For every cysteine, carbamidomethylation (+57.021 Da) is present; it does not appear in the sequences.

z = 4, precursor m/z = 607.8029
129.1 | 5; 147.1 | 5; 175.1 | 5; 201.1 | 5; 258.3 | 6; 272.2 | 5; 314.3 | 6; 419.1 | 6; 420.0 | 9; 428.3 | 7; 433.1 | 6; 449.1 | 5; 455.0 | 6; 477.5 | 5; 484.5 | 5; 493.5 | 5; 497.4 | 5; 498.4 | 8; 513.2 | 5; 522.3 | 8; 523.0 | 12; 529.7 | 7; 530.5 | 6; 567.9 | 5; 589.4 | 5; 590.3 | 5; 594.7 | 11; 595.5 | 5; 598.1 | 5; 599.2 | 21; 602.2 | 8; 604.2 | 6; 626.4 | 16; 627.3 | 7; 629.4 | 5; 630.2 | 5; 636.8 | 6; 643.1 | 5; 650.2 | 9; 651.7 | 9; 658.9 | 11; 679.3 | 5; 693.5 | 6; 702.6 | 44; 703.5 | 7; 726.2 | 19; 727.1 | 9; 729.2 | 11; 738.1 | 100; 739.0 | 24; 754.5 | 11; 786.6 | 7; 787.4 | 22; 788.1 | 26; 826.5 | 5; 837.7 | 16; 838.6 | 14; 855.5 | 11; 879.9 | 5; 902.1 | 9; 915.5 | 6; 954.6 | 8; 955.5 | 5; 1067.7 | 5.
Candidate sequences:
1) IRDLQQTVASEESQGEYYRR (0.99)
Mods: none
Formula: C102H162N32O37
Calculated monoisotopic mass: 2427.1779 Da
Precursor error: +1.9 ppm
Bonds covered: 10 of 19
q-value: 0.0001
Protein: Uncharacterized protein (TGME49_239300, S8GG84)
Position in protein: 338-357
Stretches of unproven order: I1-L4, E12-G15, E16-R19
Peaks accounted for: 175.1 -> y1 | 428.3 -> b7++ | 498.4 -> b4 | 594.7 -> y9++ | 626.4 -> b5 | 627.3 -> b5 isotope | 658.9 -> y10++ | 702.6 -> y11++ | 738.1 -> y12++ | 754.5 -> b6 | 786.6 -> y5 | 787.4 -> y13++ | 826.5 -> y6-NH3 | 855.5 -> b7 | 902.1 -> y15++ | 954.6 -> b8 | 955.5 -> b8 isotope

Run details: The biological source of the sample is Toxoplasma gondii. Proteins were cut into peptides with trypsin. Instrument | Orbitrap Eclipse. MS2 resolution: low (0.5 m/z tolerance).